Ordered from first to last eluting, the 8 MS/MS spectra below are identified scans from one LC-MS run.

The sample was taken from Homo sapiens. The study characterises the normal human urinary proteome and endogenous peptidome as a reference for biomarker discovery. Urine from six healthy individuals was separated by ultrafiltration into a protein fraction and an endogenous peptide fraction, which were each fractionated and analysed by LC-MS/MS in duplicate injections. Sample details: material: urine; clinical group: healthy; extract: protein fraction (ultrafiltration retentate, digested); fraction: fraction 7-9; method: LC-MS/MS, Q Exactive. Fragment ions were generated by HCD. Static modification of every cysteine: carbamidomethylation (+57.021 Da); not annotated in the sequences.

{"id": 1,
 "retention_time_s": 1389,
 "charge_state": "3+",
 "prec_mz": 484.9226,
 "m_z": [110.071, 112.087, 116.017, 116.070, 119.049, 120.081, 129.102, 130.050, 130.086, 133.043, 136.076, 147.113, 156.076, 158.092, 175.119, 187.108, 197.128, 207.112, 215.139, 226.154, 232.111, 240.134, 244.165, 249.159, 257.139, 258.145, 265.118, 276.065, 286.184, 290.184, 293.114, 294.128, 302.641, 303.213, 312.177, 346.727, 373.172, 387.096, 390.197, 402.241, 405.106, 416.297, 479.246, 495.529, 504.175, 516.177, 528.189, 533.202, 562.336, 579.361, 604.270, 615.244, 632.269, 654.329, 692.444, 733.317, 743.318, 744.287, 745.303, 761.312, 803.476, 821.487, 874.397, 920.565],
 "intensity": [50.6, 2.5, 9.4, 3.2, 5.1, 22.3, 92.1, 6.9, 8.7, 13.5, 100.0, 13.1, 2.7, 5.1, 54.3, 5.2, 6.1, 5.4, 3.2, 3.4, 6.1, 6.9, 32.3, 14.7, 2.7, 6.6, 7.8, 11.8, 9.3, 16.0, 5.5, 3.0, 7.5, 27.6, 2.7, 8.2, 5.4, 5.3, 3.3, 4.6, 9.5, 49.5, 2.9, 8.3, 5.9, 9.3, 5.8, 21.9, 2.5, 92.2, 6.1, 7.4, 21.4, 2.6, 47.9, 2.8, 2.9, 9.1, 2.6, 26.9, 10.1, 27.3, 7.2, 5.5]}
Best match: KEDCVEIYIKR
Posterior probability: 0.99
Other possibilities: none
PTMs: only the fixed ones; Calculated monoisotopic mass: 1451.7443 Da; Protein match: L-selectin (SELL, P14151); Protein positions: 125-135; Taxon: Homo sapiens; Precursor neutral mass: 1451.746 Da
Peak assignments: {"112.087": "Imm-R-NH3", "133.043": "Imm-C(cam)", "136.076": "Imm-Y", "158.092": "y1-NH3+", "175.119": "y1+", "240.134": "b2-H2O+", "258.145": "b2+", "276.065": "int(DC)", "286.184": "y2-NH3+", "290.184": "y4++", "303.213": "y2+", "346.727": "y5++", "373.172": "b3+", "387.096": "int(EDC-H2O)", "402.241": "y6-H2O++", "405.106": "int(EDC)", "416.297": "y3+", "479.246": "p-NH3+++", "504.175": "int(EDCV)", "516.177": "b4-NH3+", "533.202": "b4+", "562.336": "y4-NH3+", "579.361": "y4+", "615.244": "b5-NH3+", "632.269": "b5+", "692.444": "y5+", "733.317": "a6+", "744.287": "b6-NH3+", "761.312": "b6+", "803.476": "y6-H2O+", "821.487": "y6+", "874.397": "b7+"}

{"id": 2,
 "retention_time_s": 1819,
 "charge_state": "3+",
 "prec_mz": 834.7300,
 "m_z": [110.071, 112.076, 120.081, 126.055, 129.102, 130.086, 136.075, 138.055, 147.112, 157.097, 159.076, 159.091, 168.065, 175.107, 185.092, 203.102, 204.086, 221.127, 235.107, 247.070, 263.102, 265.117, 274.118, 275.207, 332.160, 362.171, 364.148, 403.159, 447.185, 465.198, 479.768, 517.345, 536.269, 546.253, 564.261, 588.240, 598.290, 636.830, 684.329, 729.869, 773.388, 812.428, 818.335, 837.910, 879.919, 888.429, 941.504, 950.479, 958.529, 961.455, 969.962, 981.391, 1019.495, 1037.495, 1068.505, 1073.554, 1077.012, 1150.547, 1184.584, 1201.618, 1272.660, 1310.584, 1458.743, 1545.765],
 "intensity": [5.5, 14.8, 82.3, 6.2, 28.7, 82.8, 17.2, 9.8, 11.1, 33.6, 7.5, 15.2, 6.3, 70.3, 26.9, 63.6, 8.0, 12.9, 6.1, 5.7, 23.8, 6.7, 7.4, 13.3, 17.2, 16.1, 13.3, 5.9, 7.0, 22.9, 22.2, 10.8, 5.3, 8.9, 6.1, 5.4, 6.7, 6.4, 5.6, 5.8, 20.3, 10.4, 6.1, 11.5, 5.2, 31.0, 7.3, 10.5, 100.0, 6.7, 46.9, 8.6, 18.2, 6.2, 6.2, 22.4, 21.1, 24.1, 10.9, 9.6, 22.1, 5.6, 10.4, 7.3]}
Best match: TTFDVYTESWAQDPSQENKKK
Posterior probability: 0.99
Other possibilities: none
PTMs: none; Calculated monoisotopic mass: 2501.1710 Da; Protein match: Bile salt-activated lipase (CEL, P19835); Protein positions: 382-402; Taxon: Homo sapiens; Precursor neutral mass: 2501.168 Da
Peak assignments: {"120.081": "Imm-F", "129.102": "y1-H2O+", "130.086": "y1-NH3+", "136.075": "Imm-Y", "147.112": "y1+", "159.091": "Imm-W", "175.107": "a2+", "185.092": "b2-H2O+", "203.102": "b2+", "235.107": "int(FD-CO)", "263.102": "int(FD)", "265.117": "int(YT)", "274.118": "int(SW)", "275.207": "y2+", "332.160": "b3-H2O+", "362.171": "int(FDV)", "364.148": "int(TFD)", "403.159": "int(ESW)", "447.185": "b4-H2O+", "465.198": "b4+", "479.768": "y8++", "517.345": "y4+", "536.269": "a5+", "546.253": "b5-H2O+", "564.261": "b5+", "636.830": "y11++", "684.329": "int(PSQENK)", "729.869": "y12++", "773.388": "y13++", "837.910": "y14++", "879.919": "y15-NH3++", "888.429": "y15++", "941.504": "y8-NH3+", "958.529": "y8+", "961.455": "y16-NH3++", "969.962": "y16++", "1019.495": "y17++", "1068.505": "y18-NH3++", "1073.554": "y9+", "1077.012": "y18++", "1150.547": "y19++", "1184.584": "y10-NH3+", "1201.618": "y10+", "1272.660": "y11+", "1458.743": "y12+", "1545.765": "y13+"}

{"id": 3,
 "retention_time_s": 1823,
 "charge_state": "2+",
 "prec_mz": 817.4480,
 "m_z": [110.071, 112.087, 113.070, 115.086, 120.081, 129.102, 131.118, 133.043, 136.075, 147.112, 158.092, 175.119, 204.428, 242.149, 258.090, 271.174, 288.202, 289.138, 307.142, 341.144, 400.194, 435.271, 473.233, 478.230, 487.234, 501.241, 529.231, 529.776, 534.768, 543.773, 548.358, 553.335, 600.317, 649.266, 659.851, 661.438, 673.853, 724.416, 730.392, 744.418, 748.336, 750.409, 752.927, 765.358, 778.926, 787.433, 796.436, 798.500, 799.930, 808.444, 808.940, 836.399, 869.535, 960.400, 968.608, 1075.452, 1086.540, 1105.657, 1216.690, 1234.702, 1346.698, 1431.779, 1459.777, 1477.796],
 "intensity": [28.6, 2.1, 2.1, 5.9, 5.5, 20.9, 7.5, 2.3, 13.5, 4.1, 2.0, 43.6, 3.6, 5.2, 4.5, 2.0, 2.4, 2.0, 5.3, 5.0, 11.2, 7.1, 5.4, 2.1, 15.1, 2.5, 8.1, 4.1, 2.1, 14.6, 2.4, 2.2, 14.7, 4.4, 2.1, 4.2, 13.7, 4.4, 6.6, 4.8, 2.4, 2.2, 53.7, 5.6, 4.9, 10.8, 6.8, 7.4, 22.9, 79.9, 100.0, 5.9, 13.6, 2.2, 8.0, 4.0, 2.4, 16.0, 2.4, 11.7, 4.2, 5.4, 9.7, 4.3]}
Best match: EGGREHVAHLLFLR
Posterior probability: 0.99
Other possibilities: none
PTMs: none; Calculated monoisotopic mass: 1632.8849 Da; Protein match: Alpha-1-acid glycoprotein 2 (ORM2, P19652); Protein positions: 110-123; Taxon: Homo sapiens; Precursor neutral mass: 1632.881 Da
Peak assignments: {"110.071": "Imm-H", "112.087": "Imm-R-NH3", "120.081": "Imm-F", "158.092": "y1-NH3+", "175.119": "y1+", "271.174": "y2-NH3+", "288.202": "y2+", "400.194": "b4+", "435.271": "y3+", "478.230": "b9-H2O++", "487.234": "b9++", "501.241": "a5+", "529.231": "b5+", "534.768": "b10-H2O++", "543.773": "b10++", "548.358": "y4+", "553.335": "y9++", "600.317": "b11++", "649.266": "b6-NH3+", "661.438": "y5+", "673.853": "b12++", "724.416": "y12++", "730.392": "b13++", "744.418": "y13-NH3++", "748.336": "b7-NH3+", "752.927": "y13++", "765.358": "b7+", "798.500": "y6+", "808.444": "p-H2O++", "808.940": "p-NH3++", "836.399": "b8+", "869.535": "y7+", "968.608": "y8+", "1086.540": "b10+", "1105.657": "y9+", "1216.690": "y10-H2O+", "1234.702": "y10+", "1346.698": "b12+", "1431.779": "a13+", "1459.777": "b13+"}

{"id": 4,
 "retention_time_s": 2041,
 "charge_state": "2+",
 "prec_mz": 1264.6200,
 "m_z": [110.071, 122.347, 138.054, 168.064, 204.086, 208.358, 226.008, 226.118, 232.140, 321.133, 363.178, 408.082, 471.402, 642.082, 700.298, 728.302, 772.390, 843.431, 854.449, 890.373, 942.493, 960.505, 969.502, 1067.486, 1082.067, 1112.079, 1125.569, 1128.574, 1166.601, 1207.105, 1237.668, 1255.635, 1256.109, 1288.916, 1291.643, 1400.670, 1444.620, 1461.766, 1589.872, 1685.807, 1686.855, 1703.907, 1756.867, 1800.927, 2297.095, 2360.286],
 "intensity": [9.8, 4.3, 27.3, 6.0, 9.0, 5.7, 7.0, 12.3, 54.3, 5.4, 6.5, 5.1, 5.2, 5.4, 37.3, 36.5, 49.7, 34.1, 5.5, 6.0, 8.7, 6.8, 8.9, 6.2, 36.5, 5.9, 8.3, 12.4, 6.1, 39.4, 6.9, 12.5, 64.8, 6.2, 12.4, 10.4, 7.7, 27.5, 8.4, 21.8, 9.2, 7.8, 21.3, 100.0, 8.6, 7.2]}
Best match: DYSPQHPNKGLYWVAPLNTDGR
Posterior probability: 0.99
Other possibilities: none
PTMs: none; Calculated monoisotopic mass: 2527.2244 Da; Protein match: Olfactomedin-4 (OLFM4, Q6UX06); Protein positions: 277-298; Taxon: Homo sapiens; Precursor neutral mass: 2527.225 Da
Peak assignments: {"110.071": "Imm-H", "226.118": "int(PQ)", "232.140": "y2+", "363.178": "int(PQH)", "728.302": "b6+", "772.390": "y7+", "843.431": "y8+", "942.493": "y9+", "960.505": "y17-H2O++", "969.502": "y17++", "1067.486": "b9+", "1082.067": "y19++", "1125.569": "y20++", "1128.574": "y10+", "1207.105": "y21++", "1255.635": "p-H2O++", "1256.109": "p-NH3++", "1291.643": "y11+", "1400.670": "b12+", "1461.766": "y13+", "1589.872": "y14+", "1685.807": "b14+", "1686.855": "y15-NH3+", "1703.907": "y15+", "1756.867": "b15+", "1800.927": "y16+", "2297.095": "b20+"}

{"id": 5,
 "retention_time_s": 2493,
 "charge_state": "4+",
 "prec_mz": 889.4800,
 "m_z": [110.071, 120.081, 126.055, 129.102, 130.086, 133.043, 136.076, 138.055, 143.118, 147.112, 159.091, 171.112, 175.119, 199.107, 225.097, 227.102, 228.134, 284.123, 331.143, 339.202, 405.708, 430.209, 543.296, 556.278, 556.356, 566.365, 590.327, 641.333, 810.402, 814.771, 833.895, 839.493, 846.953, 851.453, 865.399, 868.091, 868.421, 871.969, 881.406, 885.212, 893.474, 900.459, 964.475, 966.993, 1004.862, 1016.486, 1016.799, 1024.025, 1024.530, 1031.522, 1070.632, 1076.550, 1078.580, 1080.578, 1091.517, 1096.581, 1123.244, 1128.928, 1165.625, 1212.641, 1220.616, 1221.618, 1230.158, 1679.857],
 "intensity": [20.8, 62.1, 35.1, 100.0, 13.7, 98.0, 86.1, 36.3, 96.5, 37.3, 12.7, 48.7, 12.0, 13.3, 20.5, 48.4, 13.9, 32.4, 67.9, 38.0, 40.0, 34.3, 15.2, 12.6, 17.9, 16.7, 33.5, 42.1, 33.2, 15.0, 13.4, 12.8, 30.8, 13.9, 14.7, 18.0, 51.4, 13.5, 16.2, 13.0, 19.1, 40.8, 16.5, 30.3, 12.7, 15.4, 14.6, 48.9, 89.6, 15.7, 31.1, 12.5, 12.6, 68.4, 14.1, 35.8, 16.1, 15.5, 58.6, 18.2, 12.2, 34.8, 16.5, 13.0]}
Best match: AVCVLKGDGPVQGIINFEQKESNGPVKVWGSIK via the M+1 peak
Posterior probability: 0.90
Other possibilities: none
PTMs: only the fixed ones; Calculated monoisotopic mass: 3552.8763 Da; Protein match: Superoxide dismutase [Cu-Zn] (SOD1, P00441); Protein positions: 5-37; Taxon: Homo sapiens; Precursor neutral mass: 3553.891 Da (M+1 peak)
Peak assignments: {"120.081": "Imm-F", "129.102": "y1-H2O+", "130.086": "y1-NH3+", "133.043": "Imm-C(cam)", "143.118": "a2+", "147.112": "y1+", "159.091": "Imm-W", "171.112": "b2+", "331.143": "b3+", "430.209": "b4+", "543.296": "b5+", "590.327": "y5+", "641.333": "b13++", "893.474": "y16++", "900.459": "b9+", "1024.025": "y18++", "1024.530": "y18++ iso1", "1070.632": "y10+", "1078.580": "b11-H2O+", "1080.578": "y19++", "1096.581": "b11+", "1165.625": "y21++"}

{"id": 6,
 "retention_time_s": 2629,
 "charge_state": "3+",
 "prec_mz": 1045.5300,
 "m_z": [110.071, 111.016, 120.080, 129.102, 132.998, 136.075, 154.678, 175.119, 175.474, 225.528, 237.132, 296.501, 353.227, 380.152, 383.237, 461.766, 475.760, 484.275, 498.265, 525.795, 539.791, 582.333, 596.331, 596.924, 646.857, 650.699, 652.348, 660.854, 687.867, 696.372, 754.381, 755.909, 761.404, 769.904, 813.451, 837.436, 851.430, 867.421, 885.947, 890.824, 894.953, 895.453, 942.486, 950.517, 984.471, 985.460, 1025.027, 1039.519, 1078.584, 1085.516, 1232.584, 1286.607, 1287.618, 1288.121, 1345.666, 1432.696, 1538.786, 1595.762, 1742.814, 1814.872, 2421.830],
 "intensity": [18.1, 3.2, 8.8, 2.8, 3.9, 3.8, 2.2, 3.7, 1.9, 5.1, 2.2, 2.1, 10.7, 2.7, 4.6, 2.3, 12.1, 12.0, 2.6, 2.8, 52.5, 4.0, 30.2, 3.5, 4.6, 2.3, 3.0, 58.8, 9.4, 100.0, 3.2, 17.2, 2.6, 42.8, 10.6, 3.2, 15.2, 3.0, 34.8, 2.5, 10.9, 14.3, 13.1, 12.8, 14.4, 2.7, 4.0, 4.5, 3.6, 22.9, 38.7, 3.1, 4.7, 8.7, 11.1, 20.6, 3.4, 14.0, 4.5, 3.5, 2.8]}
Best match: RPVPISYHQLEAFYSIFTTEQQDHVK via the M+1 peak
Posterior probability: 0.90
Other possibilities: none
PTMs: none; Calculated monoisotopic mass: 3132.5669 Da; Protein match: Receptor-type tyrosine-protein phosphatase gamma (PTPRG, P23470); Protein positions: 272-297; Taxon: Homo sapiens; Precursor neutral mass: 3133.568 Da (M+1 peak)
Peak assignments: {"110.071": "Imm-H", "120.080": "Imm-F", "129.102": "y1-H2O+", "136.075": "Imm-Y", "237.132": "b2-NH3+", "353.227": "b3+", "383.237": "y3+", "475.760": "b8++", "498.265": "y4+", "539.791": "b9++", "596.331": "b10++", "652.348": "b11-NH3++", "660.854": "b11++", "696.372": "b12++", "754.381": "y6+", "769.904": "b13++", "813.451": "b7+", "851.430": "b14++", "885.947": "b15-H2O++", "894.953": "b15++", "895.453": "b15++ iso1", "942.486": "b16-H2O++", "950.517": "b8+", "984.471": "y8+", "1025.027": "b17++", "1039.519": "p-NH3+++", "1078.584": "b9+", "1085.516": "y9+", "1232.584": "y10+", "1345.666": "y11+", "1432.696": "y12+", "1538.786": "b13+", "1595.762": "y13+", "1742.814": "y14+"}

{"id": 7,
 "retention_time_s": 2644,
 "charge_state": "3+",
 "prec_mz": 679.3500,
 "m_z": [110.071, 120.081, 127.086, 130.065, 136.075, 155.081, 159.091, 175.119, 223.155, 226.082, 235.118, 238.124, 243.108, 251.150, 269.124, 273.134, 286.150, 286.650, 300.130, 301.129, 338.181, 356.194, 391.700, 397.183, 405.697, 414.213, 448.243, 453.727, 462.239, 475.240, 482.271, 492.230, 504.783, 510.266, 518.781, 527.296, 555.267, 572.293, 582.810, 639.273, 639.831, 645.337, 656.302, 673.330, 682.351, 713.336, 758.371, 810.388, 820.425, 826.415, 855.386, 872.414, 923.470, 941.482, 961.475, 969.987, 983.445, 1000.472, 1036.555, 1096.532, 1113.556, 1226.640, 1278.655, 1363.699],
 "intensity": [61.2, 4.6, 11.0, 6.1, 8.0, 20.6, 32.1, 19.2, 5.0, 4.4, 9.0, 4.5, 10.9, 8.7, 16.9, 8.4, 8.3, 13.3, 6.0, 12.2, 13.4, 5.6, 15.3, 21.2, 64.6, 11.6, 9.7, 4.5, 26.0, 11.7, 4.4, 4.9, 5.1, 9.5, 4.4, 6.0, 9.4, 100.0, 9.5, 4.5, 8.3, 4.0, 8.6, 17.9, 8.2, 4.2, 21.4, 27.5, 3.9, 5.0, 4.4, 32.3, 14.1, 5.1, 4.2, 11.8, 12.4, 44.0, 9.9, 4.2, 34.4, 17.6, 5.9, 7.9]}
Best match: PGNQLYHLIQNWPHYR
Posterior probability: 0.99
Other possibilities: none
PTMs: none; Calculated monoisotopic mass: 2035.0177 Da; Protein match: Peptidoglycan recognition protein 1 (PGLYRP1, O75594); Protein positions: 179-194; Taxon: Homo sapiens; Precursor neutral mass: 2035.028 Da
Peak assignments: {"110.071": "Imm-H", "127.086": "a2+", "136.075": "Imm-Y", "155.081": "b2+", "159.091": "Imm-W", "175.119": "y1+", "223.155": "int(HL-CO)", "235.118": "int(PH)", "238.124": "y3++", "243.108": "int(NQ)", "251.150": "int(HL)", "269.124": "b3+", "273.134": "int(YH-CO)", "286.650": "y4++", "300.130": "int(GNQ)", "301.129": "int(YH)", "338.181": "y2+", "356.194": "int(NQL)", "397.183": "b4+", "405.697": "b7++", "414.213": "int(LYH)", "453.727": "b8-NH3++", "462.239": "b8++", "475.240": "y3+", "482.271": "a5+", "492.230": "y7-NH3++", "510.266": "b5+", "518.781": "b9++", "527.296": "int(LYHL)", "555.267": "y4-NH3+", "572.293": "y4+", "582.810": "b10++", "639.831": "b11++", "645.337": "a6+", "656.302": "b6-NH3+", "673.330": "b6+", "682.351": "y10++", "758.371": "y5+", "810.388": "b7+", "820.425": "y12++", "855.386": "y6-NH3+", "872.414": "y6+", "923.470": "b8+", "941.482": "y14++", "961.475": "y15-NH3++", "969.987": "y15++", "983.445": "y7-NH3+", "1000.472": "y7+", "1036.555": "b9+", "1096.532": "y8-NH3+", "1113.556": "y8+", "1226.640": "y9+", "1278.655": "b11+", "1363.699": "y10+"}

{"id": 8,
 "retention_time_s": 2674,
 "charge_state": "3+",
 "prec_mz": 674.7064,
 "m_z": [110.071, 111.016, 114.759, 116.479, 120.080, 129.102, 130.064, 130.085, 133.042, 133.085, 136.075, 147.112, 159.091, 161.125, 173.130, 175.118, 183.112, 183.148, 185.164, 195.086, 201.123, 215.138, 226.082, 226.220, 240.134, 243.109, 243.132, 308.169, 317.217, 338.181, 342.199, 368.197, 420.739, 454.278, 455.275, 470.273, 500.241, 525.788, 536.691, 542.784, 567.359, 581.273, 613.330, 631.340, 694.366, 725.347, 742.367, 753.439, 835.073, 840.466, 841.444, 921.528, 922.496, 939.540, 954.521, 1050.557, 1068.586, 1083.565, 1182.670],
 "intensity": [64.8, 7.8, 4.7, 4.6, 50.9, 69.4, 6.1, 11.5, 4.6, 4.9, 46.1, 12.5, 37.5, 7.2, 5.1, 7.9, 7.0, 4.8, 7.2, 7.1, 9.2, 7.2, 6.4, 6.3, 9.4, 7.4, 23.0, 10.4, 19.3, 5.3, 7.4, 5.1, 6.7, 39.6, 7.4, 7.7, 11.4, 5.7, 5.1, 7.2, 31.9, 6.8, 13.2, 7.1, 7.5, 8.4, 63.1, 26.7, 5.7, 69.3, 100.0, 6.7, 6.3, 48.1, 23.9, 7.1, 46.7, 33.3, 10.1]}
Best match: KENQLEVLEVSWLHGLK
Posterior probability: 0.99
Other possibilities: none
PTMs: none; Calculated monoisotopic mass: 2021.0946 Da; Protein match: Leucine-rich alpha-2-glycoprotein (LRG1, P02750); Protein positions: 148-164; Taxon: Homo sapiens; Precursor neutral mass: 2021.097 Da
Peak assignments: {"110.071": "Imm-H", "129.102": "y1-H2O+", "130.085": "y1-NH3+", "147.112": "y1+", "159.091": "Imm-W", "195.086": "int(HG)", "215.138": "int(LE-CO)", "240.134": "b2-H2O+", "243.109": "int(NQ)", "243.132": "int(LE)", "308.169": "int(LHG)", "317.217": "y3+", "342.199": "int(LEV)", "420.739": "y7++", "454.278": "y4+", "470.273": "y8++", "500.241": "b4+", "525.788": "y9-H2O++", "567.359": "y5+", "613.330": "b5+", "725.347": "b6-NH3+", "742.367": "b6+", "753.439": "y6+", "840.466": "y7+", "841.444": "b7+", "921.528": "y8-H2O+", "939.540": "y8+", "954.521": "b8+", "1050.557": "y9-H2O+", "1068.586": "y9+", "1083.565": "b9+"}